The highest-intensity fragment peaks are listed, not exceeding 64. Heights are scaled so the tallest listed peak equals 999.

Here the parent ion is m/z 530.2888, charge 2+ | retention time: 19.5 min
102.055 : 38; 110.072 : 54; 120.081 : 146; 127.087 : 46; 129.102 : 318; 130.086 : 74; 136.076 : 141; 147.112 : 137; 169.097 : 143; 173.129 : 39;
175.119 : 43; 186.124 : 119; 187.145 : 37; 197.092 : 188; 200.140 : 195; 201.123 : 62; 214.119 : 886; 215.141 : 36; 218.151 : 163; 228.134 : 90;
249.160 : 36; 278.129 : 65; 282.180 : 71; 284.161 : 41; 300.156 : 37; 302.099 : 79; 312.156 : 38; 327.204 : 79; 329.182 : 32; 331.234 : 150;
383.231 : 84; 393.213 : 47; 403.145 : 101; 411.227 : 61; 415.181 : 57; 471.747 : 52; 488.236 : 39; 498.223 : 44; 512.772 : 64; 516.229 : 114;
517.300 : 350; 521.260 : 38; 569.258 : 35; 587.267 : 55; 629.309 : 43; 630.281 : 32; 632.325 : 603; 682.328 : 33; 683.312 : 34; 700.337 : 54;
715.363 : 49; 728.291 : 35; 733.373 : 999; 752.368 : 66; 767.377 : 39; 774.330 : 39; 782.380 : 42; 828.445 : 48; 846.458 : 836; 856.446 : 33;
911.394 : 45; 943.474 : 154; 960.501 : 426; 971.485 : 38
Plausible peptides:
1) VNLTDGEIAK, 99%
Molecular formula: C45H78N12O17; Share of listed intensity explained: 77%; Bond coverage: 8 of 9; Source protein: S-adenosylmethionine synthase (metK, F0RD84); Location: 333-342; Taxon: Cellulophaga lytica; Precursor neutral mass: 1058.563 Da; Order not shown by the fragments: G6-E7
Fragment annotation: imm E (102.055); y1-H2O (129.102); y1-NH3 (130.086); y1 (147.112); a2 (186.124); internal-LT-CO (187.145); b2-NH3 (197.092); y2-H2O (200.140); y2-NH3 (201.123); b2 (214.119); internal-LT (215.141); y2 (218.151); internal-NL (228.134); internal-GEI (300.156); internal-DGE (302.099); b3 (327.204); internal-NLT (329.182); y3 (331.234); internal-TDGE (403.145); b4-NH3 (411.227); internal-DGEI (415.181); y9-H2O 2+ (471.747); y5 (517.300); y6 (632.325); y7-H2O (715.363); y7 (733.373); y8-H2O (828.445); y8 (846.458); y9-NH3 (943.474); y9 (960.501)

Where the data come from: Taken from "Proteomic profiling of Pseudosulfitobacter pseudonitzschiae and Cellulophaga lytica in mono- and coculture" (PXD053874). The study covers Cellulophaga lytica and Pseudosulfitobacter pseudonitzschiae. Sample details: material: cells from agar colonies; medium: RMAR agar (1.2% agar). Proteolytic enzyme: trypsin. Instrument and fragmentation method: Orbitrap Exploris 480, HCD.